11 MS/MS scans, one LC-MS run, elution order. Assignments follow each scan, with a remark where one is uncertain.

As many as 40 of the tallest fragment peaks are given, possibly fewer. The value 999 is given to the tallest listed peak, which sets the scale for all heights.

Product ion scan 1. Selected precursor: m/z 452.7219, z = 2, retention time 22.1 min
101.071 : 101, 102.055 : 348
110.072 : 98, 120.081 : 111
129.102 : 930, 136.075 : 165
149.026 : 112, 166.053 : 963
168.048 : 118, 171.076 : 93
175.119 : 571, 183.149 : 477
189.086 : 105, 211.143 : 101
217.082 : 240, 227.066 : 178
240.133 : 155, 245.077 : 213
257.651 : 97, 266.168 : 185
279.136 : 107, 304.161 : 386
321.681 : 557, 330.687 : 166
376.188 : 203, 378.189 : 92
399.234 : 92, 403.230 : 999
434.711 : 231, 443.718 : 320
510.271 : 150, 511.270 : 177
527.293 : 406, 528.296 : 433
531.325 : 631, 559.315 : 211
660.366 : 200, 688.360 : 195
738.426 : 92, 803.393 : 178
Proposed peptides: no peptide assigned
Observed mass: 903.429 Da

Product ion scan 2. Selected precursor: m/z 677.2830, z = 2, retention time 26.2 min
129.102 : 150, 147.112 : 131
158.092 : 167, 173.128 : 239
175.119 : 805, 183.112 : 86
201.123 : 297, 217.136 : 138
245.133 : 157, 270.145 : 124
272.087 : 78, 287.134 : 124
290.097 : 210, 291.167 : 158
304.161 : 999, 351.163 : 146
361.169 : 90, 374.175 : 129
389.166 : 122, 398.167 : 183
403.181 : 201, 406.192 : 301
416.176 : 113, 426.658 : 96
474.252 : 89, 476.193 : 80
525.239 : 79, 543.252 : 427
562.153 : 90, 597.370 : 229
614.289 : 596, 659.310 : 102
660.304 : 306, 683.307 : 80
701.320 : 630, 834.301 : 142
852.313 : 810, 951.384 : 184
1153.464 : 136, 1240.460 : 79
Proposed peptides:
* LSSDVC[Trioxidation]SAHDGSK 90%
Modifications: trioxidation on C6; Molecular formula: C51H84N16O25S; Monoisotopic mass: 1352.5514 Da; Intensity explained: 59%; Protein: Cation-independent mannose-6-phosphate receptor (Igf2r, Q07113); Observed mass: 1352.551 Da
Marked peaks:
129.102 : 150 (y1-H2O), 147.112 : 131 (y1)
158.092 : 167 (?), 173.128 : 239 (a2)
175.119 : 805 (?), 183.112 : 86 (b2-H2O)
201.123 : 297 (b2), 217.136 : 138 (?)
245.133 : 157 (?), 270.145 : 124 (b3-H2O)
272.087 : 78 (SSD-H2O internal), 287.134 : 124 (?)
290.097 : 210 (SSD internal), 291.167 : 158 (y3)
304.161 : 999 (?), 351.163 : 146 (y7^2+)
361.169 : 90 (?), 374.175 : 129 (?)
389.166 : 122 (y4-NH3), 398.167 : 183 (?)
403.181 : 201 (b4), 406.192 : 301 (y4)
416.176 : 113 (?), 426.658 : 96 (y8^2+)
474.252 : 89 (?), 476.193 : 80 (y9^2+)
525.239 : 79 (y5-H2O), 543.252 : 427 (y5)
562.153 : 90 (?), 597.370 : 229 (?)
614.289 : 596 (y6), 659.310 : 102 (?)
660.304 : 306 (?), 683.307 : 80 (y7-H2O)
701.320 : 630 (y7), 834.301 : 142 (y8-H2O)
852.313 : 810 (y8), 951.384 : 184 (y9)
1153.464 : 136 (?), 1240.460 : 79 (y12)

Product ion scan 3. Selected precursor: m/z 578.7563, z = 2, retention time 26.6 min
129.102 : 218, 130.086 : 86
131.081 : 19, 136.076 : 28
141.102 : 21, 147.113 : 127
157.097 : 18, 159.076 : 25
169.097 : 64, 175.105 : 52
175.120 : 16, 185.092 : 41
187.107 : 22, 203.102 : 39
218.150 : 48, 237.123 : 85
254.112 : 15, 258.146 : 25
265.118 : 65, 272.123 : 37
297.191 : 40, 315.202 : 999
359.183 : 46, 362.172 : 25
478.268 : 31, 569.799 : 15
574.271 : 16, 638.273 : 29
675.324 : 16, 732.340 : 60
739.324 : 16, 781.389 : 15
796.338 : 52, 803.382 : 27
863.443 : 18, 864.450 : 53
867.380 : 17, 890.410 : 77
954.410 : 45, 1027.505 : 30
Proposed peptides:
* TTSAGTGGM[Oxidation]W[Oxidation]R 40%
* anything else 60%
Observed mass: 1155.498 Da
Marked peaks:
129.102 : 218 (?), 130.086 : 86 (?)
131.081 : 19 (?), 136.076 : 28 (?)
141.102 : 21 (?), 147.113 : 127 (?)
157.097 : 18 (?), 159.076 : 25 (?)
169.097 : 64 (?), 175.105 : 52 (a2)
175.120 : 16 (y1), 185.092 : 41 (b2-H2O)
187.107 : 22 (?), 203.102 : 39 (b2)
218.150 : 48 (?), 237.123 : 85 (?)
254.112 : 15 (?), 258.146 : 25 (?)
265.118 : 65 (?), 272.123 : 37 (b3-H2O)
297.191 : 40 (?), 315.202 : 999 (?)
359.183 : 46 (y2-H2O), 362.172 : 25 (?)
478.268 : 31 (?), 569.799 : 15 (?)
574.271 : 16 (y5-CH4SO), 638.273 : 29 (y5)
675.324 : 16 (y6-CH4SO), 732.340 : 60 (y7-CH4SO)
739.324 : 16 (y6), 781.389 : 15 (?)
796.338 : 52 (y7), 803.382 : 27 (y8-CH4SO)
863.443 : 18 (?), 864.450 : 53 (?)
867.380 : 17 (y8), 890.410 : 77 (y9-CH4SO)
954.410 : 45 (y9), 1027.505 : 30 (?)

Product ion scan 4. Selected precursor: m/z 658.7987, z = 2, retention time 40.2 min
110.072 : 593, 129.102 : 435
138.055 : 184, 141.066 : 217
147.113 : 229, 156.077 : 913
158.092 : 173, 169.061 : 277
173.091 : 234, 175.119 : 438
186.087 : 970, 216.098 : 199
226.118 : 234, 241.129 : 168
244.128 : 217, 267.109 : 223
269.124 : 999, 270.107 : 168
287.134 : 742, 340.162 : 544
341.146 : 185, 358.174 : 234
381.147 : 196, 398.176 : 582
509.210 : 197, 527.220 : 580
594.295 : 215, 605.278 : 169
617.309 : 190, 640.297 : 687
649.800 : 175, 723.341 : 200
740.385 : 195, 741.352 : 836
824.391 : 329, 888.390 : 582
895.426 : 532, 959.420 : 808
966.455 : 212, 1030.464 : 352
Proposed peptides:
* ANTAAM[Oxidation]TLENQH 99%
Modifications: oxidation on M6; Molecular formula: C52H85N17O21S; Monoisotopic mass: 1315.5827 Da; Intensity explained: 83%; Protein: Meprin A subunit beta (Mep1b, Q61847); Observed mass: 1315.583 Da
Marked peaks:
110.072 : 593 (immonium H), 129.102 : 435 (?)
138.055 : 184 (?), 141.066 : 217 (?)
147.113 : 229 (?), 156.077 : 913 (y1)
158.092 : 173 (a2), 169.061 : 277 (b2-NH3)
173.091 : 234 (TA internal), 175.119 : 438 (?)
186.087 : 970 (b2), 216.098 : 199 (NT internal)
226.118 : 234 (TAA-H2O internal), 241.129 : 168 (?)
244.128 : 217 (TAA internal), 267.109 : 223 (y2-NH3)
269.124 : 999 (b3-H2O), 270.107 : 168 (b3-NH3)
287.134 : 742 (b3), 340.162 : 544 (b4-H2O)
341.146 : 185 (b4-NH3), 358.174 : 234 (b4)
381.147 : 196 (y3-NH3), 398.176 : 582 (y3)
509.210 : 197 (y4-H2O), 527.220 : 580 (y4)
594.295 : 215 (?), 605.278 : 169 (?)
617.309 : 190 (?), 640.297 : 687 (y5)
649.800 : 175 (p-H2O^2+), 723.341 : 200 (y6-H2O)
740.385 : 195 (?), 741.352 : 836 (y6)
824.391 : 329 (y7-CH4SO), 888.390 : 582 (y7)
895.426 : 532 (y8-CH4SO), 959.420 : 808 (y8)
966.455 : 212 (?), 1030.464 : 352 (y9)

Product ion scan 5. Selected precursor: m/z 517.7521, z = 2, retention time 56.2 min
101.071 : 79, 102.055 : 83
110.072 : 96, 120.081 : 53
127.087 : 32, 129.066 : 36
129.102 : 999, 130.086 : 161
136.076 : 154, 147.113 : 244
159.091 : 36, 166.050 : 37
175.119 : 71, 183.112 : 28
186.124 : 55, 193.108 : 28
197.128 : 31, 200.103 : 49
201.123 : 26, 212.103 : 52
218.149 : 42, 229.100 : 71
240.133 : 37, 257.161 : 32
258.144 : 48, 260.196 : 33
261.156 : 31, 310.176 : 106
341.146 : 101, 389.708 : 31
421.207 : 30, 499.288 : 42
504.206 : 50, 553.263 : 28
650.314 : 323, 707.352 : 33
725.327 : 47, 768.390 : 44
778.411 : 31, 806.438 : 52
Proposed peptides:
* C[Pyro-carbamidomethyl]IKPNEYK 75%
* anything else 25%
Observed mass: 1033.490 Da
Marked peaks:
101.071 : 79 (?), 102.055 : 83 (immonium E)
110.072 : 96 (?), 120.081 : 53 (?)
127.087 : 32 (?), 129.066 : 36 (?)
129.102 : 999 (y1-H2O), 130.086 : 161 (y1-NH3)
136.076 : 154 (immonium Y), 147.113 : 244 (y1)
159.091 : 36 (?), 166.050 : 37 (?)
175.119 : 71 (?), 183.112 : 28 (?)
186.124 : 55 (?), 193.108 : 28 (?)
197.128 : 31 (?), 200.103 : 49 (?)
201.123 : 26 (?), 212.103 : 52 (?)
218.149 : 42 (?), 229.100 : 71 (a2)
240.133 : 37 (?), 257.161 : 32 (?)
258.144 : 48 (?), 260.196 : 33 (?)
261.156 : 31 (?), 310.176 : 106 (y2)
341.146 : 101 (PNE internal), 389.708 : 31 (y6^2+)
421.207 : 30 (y3-H2O), 499.288 : 42 (?)
504.206 : 50 (PNEY internal), 553.263 : 28 (y4)
650.314 : 323 (y5), 707.352 : 33 (?)
725.327 : 47 (b6), 768.390 : 44 (?)
778.411 : 31 (y6), 806.438 : 52 (?)

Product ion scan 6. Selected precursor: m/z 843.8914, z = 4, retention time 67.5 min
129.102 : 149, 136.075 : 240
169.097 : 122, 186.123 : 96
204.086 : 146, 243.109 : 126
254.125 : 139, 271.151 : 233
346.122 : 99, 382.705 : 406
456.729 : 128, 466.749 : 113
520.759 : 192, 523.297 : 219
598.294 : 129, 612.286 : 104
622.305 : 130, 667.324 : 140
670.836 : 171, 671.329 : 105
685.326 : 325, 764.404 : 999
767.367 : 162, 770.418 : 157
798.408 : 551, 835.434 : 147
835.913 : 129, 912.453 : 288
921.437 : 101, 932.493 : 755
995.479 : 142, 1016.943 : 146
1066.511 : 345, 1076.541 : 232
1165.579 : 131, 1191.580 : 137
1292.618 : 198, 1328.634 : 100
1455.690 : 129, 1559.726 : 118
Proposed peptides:
* NRPETSLNQSNVTTEDMYTN[Deamidated]GSPAPGSPAHAK 90%
Modifications: deamidation on N20; Molecular formula: C139H218N42O54S; Monoisotopic mass: 3371.5324 Da; Intensity explained: 78%; Protein: 55 kDa erythrocyte membrane protein (Mpp1, P70290); Observed mass: 3371.536 Da
Marked peaks:
129.102 : 149 (y1-H2O), 136.075 : 240 (immonium Y)
169.097 : 122 (PA internal), 186.123 : 96 (?)
204.086 : 146 (?), 243.109 : 126 (NQ internal)
254.125 : 139 (b2-NH3), 271.151 : 233 (b2)
346.122 : 99 (TED internal), 382.705 : 406 (y8^2+)
456.729 : 128 (b8^2+), 466.749 : 113 (y10^2+)
520.759 : 192 (b9^2+), 523.297 : 219 (y5)
598.294 : 129 (b5), 612.286 : 104 (b11-H2O^2+)
622.305 : 130 (?), 667.324 : 140 (?)
670.836 : 171 (b12^2+), 671.329 : 105 (?)
685.326 : 325 (b6), 764.404 : 999 (y8)
767.367 : 162 (?), 770.418 : 157 (a7)
798.408 : 551 (b7), 835.434 : 147 (y9)
835.913 : 129 (?), 912.453 : 288 (b8)
921.437 : 101 (?), 932.493 : 755 (y10)
995.479 : 142 (?), 1016.943 : 146 (y20^2+)
1066.511 : 345 (?), 1076.541 : 232 (y12)
1165.579 : 131 (?), 1191.580 : 137 (y13)
1292.618 : 198 (y14), 1328.634 : 100 (?)
1455.690 : 129 (y15), 1559.726 : 118 (?)

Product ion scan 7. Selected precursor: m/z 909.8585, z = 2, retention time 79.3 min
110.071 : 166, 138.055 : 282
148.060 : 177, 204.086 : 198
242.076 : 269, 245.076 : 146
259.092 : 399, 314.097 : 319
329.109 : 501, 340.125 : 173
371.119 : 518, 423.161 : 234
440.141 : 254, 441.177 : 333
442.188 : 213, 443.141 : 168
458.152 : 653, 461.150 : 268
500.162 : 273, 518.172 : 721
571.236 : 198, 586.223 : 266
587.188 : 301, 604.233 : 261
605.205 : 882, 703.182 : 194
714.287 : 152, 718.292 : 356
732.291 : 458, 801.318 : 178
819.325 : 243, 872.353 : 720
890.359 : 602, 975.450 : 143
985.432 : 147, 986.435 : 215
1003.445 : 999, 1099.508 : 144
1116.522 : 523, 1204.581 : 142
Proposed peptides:
* SDHTYQSALLSGS[Phospho]DEE 85%
* SDHTYQSALLS[Phospho]GSDEE 10%
Modifications: phosphorylation on S13; Molecular formula: C71H108N19O35P; Monoisotopic mass: 1817.6993 Da; Intensity explained: 66%; Protein: Transmembrane protein 45B (Tmem45b, Q8VCZ2); Observed mass: 1817.702 Da
Marked peaks (best match):
110.071 : 166 (immonium H), 138.055 : 282 (?)
148.060 : 177 (y1), 204.086 : 198 (?)
242.076 : 269 (?), 245.076 : 146 (DE internal)
259.092 : 399 (y2-H2O), 314.097 : 319 (?)
329.109 : 501 (?), 340.125 : 173 (b3)
371.119 : 518 (?), 423.161 : 234 (b4-H2O)
440.141 : 254 (?), 441.177 : 333 (b4)
442.188 : 213 (?), 443.141 : 168 (?)
458.152 : 653 (?), 461.150 : 268 (y4-H3PO4)
500.162 : 273 (?), 518.172 : 721 (y5-H3PO4)
571.236 : 198 (?), 586.223 : 266 (b5-H2O)
587.188 : 301 (?), 604.233 : 261 (b5)
605.205 : 882 (y6-H3PO4), 703.182 : 194 (y6)
714.287 : 152 (b13^2+), 718.292 : 356 (y7-H3PO4)
732.291 : 458 (b6), 801.318 : 178 (b7-H2O)
819.325 : 243 (b7), 872.353 : 720 (b8-H2O)
890.359 : 602 (b8), 975.450 : 143 (a9)
985.432 : 147 (b9-H2O), 986.435 : 215 (?)
1003.445 : 999 (b9), 1099.508 : 144 (b10-NH3)
1116.522 : 523 (b10), 1204.581 : 142 (?)

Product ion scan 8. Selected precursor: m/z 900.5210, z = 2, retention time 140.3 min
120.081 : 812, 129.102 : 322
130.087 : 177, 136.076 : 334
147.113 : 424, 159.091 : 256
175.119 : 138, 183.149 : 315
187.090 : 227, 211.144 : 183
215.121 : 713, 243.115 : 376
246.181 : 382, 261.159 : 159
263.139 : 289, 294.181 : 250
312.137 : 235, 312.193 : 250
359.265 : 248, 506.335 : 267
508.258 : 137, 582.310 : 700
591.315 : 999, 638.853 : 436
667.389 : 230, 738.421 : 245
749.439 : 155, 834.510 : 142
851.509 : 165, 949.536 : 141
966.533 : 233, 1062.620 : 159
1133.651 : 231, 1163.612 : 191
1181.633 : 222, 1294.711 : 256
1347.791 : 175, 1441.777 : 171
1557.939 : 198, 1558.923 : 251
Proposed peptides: none found
Observed mass: 1799.027 Da

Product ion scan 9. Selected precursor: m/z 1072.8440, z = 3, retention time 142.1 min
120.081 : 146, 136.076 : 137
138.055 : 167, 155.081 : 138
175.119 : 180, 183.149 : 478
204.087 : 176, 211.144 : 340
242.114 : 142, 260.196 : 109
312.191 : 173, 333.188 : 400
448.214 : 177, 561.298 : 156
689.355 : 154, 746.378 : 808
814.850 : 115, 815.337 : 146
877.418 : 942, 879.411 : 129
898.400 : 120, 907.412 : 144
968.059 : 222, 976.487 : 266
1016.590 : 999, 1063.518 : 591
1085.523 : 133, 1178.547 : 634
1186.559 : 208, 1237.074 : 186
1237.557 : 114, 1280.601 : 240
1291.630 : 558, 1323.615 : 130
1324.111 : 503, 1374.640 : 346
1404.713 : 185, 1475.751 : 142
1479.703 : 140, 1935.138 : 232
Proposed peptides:
* ATSPLTSSTSDSQDLDLAILDSVMGQLDASR, carrying a sodium ion in place of a proton (+21.982 Da) at an undetermined site 40%
* anything else 60%
Observed mass: 3215.510 Da
Marked peaks:
120.081 : 146 (?), 136.076 : 137 (?)
138.055 : 167 (?), 155.081 : 138 (b2-H2O)
175.119 : 180 (y1), 183.149 : 478 (PL-CO internal)
204.087 : 176 (?), 211.144 : 340 (PL internal)
242.114 : 142 (b3-H2O), 260.196 : 109 (?)
312.191 : 173 (PLT internal), 333.188 : 400 (y3)
448.214 : 177 (y4), 561.298 : 156 (y5)
689.355 : 154 (y6), 746.378 : 808 (y7)
814.850 : 115 (?), 815.337 : 146 (?)
877.418 : 942 (y8), 879.411 : 129 (?)
898.400 : 120 (?), 907.412 : 144 (?)
968.059 : 222 (?), 976.487 : 266 (y9)
1016.590 : 999 (?), 1063.518 : 591 (y10)
1085.523 : 133 (?), 1178.547 : 634 (y11)
1186.559 : 208 (?), 1237.074 : 186 (?)
1237.557 : 114 (?), 1280.601 : 240 (?)
1291.630 : 558 (y12), 1323.615 : 130 (y25^2+)
1324.111 : 503 (?), 1374.640 : 346 (?)
1404.713 : 185 (y13), 1475.751 : 142 (y14)
1479.703 : 140 (?), 1935.138 : 232 (?)

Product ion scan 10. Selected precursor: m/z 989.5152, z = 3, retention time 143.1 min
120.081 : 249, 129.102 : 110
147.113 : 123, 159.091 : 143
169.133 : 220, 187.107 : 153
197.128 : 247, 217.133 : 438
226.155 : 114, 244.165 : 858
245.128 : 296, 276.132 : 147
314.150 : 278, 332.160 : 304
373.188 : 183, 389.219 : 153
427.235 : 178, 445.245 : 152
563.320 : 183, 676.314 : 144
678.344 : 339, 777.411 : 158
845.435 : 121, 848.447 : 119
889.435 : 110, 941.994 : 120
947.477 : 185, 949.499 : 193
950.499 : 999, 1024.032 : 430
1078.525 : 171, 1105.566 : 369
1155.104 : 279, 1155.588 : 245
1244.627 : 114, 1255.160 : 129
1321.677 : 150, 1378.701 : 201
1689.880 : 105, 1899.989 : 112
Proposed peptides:
* QFLWGPAFMVTPVIGPFQTAVN[Deamidated]GYVPK selected as M+1 85%
* anything else 15%
Modifications: deamidation on N22; Molecular formula: C144H209N31O35S; Monoisotopic mass: 2964.5248 Da; Intensity explained: 51%; Protein: Sucrase-isomaltase, intestinal (Sis, F8VQM5); Observed mass: 2965.524 Da (M+1 peak)
Marked peaks:
120.081 : 249 (immonium F), 129.102 : 110 (y1-H2O)
147.113 : 123 (y1), 159.091 : 143 (immonium W)
169.133 : 220 (?), 187.107 : 153 (?)
197.128 : 247 (?), 217.133 : 438 (?)
226.155 : 114 (y2-H2O), 244.165 : 858 (y2)
245.128 : 296 (?), 276.132 : 147 (b2)
314.150 : 278 (?), 332.160 : 304 (?)
373.188 : 183 (PFQ internal), 389.219 : 153 (b3)
427.235 : 178 (?), 445.245 : 152 (?)
563.320 : 183 (y5), 676.314 : 144 (?)
678.344 : 339 (y6), 777.411 : 158 (y7)
845.435 : 121 (?), 848.447 : 119 (y8)
889.435 : 110 (?), 941.994 : 120 (?)
947.477 : 185 (b8), 949.499 : 193 (y9)
950.499 : 999 (y9 M+1), 1024.032 : 430 (?)
1078.525 : 171 (b9), 1105.566 : 369 (?)
1155.104 : 279 (?), 1155.588 : 245 (?)
1244.627 : 114 (?), 1255.160 : 129 (?)
1321.677 : 150 (y12), 1378.701 : 201 (y13)
1689.880 : 105 (?), 1899.989 : 112 (?)

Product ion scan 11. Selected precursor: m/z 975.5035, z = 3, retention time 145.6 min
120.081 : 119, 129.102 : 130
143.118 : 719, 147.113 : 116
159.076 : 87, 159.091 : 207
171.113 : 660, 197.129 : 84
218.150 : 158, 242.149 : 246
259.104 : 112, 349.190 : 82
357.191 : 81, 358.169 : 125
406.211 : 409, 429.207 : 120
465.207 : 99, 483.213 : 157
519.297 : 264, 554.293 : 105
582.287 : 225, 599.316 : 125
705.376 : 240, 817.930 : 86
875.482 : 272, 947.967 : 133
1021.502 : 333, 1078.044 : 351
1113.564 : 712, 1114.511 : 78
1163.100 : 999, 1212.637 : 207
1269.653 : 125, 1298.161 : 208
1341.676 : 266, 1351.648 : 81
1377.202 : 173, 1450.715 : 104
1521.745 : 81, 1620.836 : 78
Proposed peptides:
* GLASGNVVALFMENRNEFVGLWLGMAK selected as M+1 99%
Modifications: none; Molecular formula: C132H207N35O36S2; Monoisotopic mass: 2922.4884 Da; Intensity explained: 88%; Protein: Long-chain fatty acid transport protein 4 (Slc27a4, Q91VE0); Observed mass: 2923.489 Da (M+1 peak)
Marked peaks:
120.081 : 119 (immonium F), 129.102 : 130 (y1-H2O)
143.118 : 719 (a2), 147.113 : 116 (y1)
159.076 : 87 (AS internal), 159.091 : 207 (immonium W)
171.113 : 660 (b2), 197.129 : 84 (?)
218.150 : 158 (y2), 242.149 : 246 (b3)
259.104 : 112 (SGN internal), 349.190 : 82 (y3)
357.191 : 81 (GLW internal), 358.169 : 125 (?)
406.211 : 409 (y4), 429.207 : 120 (?)
465.207 : 99 (?), 483.213 : 157 (?)
519.297 : 264 (y5), 554.293 : 105 (?)
582.287 : 225 (b7-NH3), 599.316 : 125 (b7)
705.376 : 240 (y6), 817.930 : 86 (y14^2+)
875.482 : 272 (y8), 947.967 : 133 (y16^2+)
1021.502 : 333 (y17^2+), 1078.044 : 351 (y18^2+)
1113.564 : 712 (y19^2+), 1114.511 : 78 (?)
1163.100 : 999 (y20^2+), 1212.637 : 207 (y21^2+)
1269.653 : 125 (y22^2+), 1298.161 : 208 (y23^2+)
1341.676 : 266 (y24^2+), 1351.648 : 81 (?)
1377.202 : 173 (y25^2+), 1450.715 : 104 (?)
1521.745 : 81 (?), 1620.836 : 78 (?)

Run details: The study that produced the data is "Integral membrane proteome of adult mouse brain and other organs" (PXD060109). Sampled organism(s): Mus musculus. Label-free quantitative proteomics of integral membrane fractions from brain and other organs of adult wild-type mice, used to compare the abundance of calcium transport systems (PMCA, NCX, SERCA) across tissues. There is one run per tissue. Enzyme used for proteolysis: trypsin.